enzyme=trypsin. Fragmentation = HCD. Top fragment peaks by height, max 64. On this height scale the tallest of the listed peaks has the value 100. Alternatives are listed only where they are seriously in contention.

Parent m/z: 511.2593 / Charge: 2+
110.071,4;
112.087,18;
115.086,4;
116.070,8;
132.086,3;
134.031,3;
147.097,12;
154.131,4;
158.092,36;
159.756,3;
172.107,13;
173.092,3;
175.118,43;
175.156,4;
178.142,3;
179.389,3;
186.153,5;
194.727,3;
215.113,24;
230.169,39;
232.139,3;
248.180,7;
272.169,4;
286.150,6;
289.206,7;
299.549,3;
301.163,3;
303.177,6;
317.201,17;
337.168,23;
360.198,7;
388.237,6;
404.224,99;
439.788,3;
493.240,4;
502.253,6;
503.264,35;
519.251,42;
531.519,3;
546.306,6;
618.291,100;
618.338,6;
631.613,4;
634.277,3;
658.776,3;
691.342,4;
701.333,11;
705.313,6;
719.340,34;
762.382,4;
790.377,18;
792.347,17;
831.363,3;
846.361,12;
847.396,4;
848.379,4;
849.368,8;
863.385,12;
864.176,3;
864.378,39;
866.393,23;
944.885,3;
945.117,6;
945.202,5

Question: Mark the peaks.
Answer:
b(4) 618.29
y(4) 404.22
y(1) 175.12
y(5) 519.25
cleaved tag 230.17
y(1)-17 158.09
b(3) 503.26
b(5) 719.34
y(2)-17 215.11
b(6) 790.38
imm. R-17 112.09
b(1) 317.20
b(5)-18 701.33
a(1) 289.21
b(2) 388.24
p-18(2+) 502.25
y(7) 705.31
y(3)-17 286.15
y(3) 303.18
a(6) 762.38
b(7) 847.40
a(5) 691.34
y(2) 232.14
y(6) 634.28
internal TA 173.09

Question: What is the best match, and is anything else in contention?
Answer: (tmt)-SADDTAGR [confident, 99%]